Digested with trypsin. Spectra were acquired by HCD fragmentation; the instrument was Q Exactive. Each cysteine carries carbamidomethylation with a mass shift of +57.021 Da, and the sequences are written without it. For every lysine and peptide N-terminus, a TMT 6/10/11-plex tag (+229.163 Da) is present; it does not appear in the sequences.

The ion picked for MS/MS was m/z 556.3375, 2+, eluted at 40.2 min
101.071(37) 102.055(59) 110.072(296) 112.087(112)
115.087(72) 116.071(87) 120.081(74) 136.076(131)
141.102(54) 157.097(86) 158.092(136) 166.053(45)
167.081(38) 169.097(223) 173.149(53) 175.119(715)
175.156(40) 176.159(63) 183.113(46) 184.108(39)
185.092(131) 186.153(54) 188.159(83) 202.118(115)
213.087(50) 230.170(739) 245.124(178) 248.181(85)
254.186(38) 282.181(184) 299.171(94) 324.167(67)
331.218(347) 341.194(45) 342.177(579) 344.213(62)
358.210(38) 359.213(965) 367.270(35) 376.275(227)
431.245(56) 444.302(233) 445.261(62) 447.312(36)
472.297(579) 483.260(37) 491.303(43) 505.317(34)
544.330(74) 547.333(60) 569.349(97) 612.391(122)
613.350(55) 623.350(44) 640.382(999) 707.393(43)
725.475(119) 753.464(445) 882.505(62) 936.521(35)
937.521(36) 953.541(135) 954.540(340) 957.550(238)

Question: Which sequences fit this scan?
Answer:
1) EIPAIPSR (98%)

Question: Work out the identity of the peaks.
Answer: b4 = 640.38, b1 = 359.21, cleaved tag = 230.17, y1 = 175.12, y3-17 = 342.18, b2 = 472.30, b5 = 753.46, a1 = 331.22, a2 = 444.30, int. PA = 169.10, int. IPA = 282.18, y2-17 = 245.12, y1-17 = 158.09, int. PS = 185.09, a4 = 612.39, a5 = 725.48, Imm-R-17 = 112.09, b3 = 569.35, int. PS-28 = 157.10, p-18^2 = 547.33, Imm-E = 102.06, int. PA-28 = 141.10, y3-18 = 341.19, y6-17 = 623.35, int. PS-18 = 167.08

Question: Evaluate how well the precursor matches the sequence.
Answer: Calc. m/z 556.3373, error +0.4 ppm.

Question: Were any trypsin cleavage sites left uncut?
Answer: No, none.

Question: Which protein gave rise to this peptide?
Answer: Keratocan (KERA, O60938), residues 65 to 72.